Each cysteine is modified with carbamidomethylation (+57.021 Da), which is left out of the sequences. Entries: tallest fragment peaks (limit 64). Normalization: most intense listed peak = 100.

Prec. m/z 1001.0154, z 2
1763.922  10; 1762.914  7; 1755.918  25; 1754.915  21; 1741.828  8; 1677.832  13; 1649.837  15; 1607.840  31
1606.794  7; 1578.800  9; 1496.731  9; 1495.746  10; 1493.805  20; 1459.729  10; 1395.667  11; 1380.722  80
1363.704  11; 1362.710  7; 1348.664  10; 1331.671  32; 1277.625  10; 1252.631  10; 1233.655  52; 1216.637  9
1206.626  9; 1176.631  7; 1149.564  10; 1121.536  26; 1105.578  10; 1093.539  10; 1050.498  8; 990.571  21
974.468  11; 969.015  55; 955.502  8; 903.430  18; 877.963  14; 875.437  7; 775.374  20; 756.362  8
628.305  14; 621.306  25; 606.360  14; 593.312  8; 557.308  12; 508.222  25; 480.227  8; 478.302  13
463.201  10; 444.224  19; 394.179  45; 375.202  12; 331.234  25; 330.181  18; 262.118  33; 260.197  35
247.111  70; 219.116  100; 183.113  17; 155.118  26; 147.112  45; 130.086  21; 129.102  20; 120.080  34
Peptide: M[Oxidation]VFNIFGADRIDQFAIK, very high, 99%
Calculated mass: 2000.0190 Da; Share of listed intensity explained: 78%; Backbone bonds with an ion: 12 of 16; Measured neutral mass: 2000.016 Da
Explained peaks: 120.080 -> immonium F, 129.102 -> y1-H2O, 130.086 -> y1-NH3, 147.112 -> y1, 183.113 -> b2-CH4SO, 219.116 -> a2, 247.111 -> b2, 260.197 -> y2, 262.118 -> internal FN, 330.181 -> b3-CH4SO, 331.234 -> y3, 375.202 -> internal FNI, 394.179 -> b3, 444.224 -> b4-CH4SO, 478.302 -> y4, 480.227 -> a4, 508.222 -> b4, 557.308 -> b5-CH4SO, 593.312 -> a5, 606.360 -> y5, 621.306 -> b5, 877.963 -> y15^2, 969.015 -> p-CH4SO^2, 990.571 -> y8, 1176.631 -> y10, 1216.637 -> y11-NH3, 1233.655 -> y11, 1331.671 -> b12-CH4SO, 1362.710 -> y12-H2O, 1363.704 -> y12-NH3, 1380.722 -> y12, 1395.667 -> b12, 1459.729 -> b13-CH4SO, 1493.805 -> y13, 1606.794 -> b14-CH4SO, 1607.840 -> y14, 1677.832 -> b15-CH4SO, 1741.828 -> b15, 1754.915 -> y15, 1755.918 -> y15 iso1

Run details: This sample is of Prevotella intermedia ATCC 25611 = DSM 20706 origin. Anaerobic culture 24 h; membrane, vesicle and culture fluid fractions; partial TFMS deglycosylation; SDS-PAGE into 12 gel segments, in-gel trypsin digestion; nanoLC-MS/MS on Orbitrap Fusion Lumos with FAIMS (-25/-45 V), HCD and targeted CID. Sample details: strain: ATCC 25611; medium: brain-heart infusion and tryptic soy broth with hemin, vitamin K and cysteine; time: 24 h growth. The proteins underwent trypsin digestion. Analysis was carried out on Orbitrap Fusion Lumos.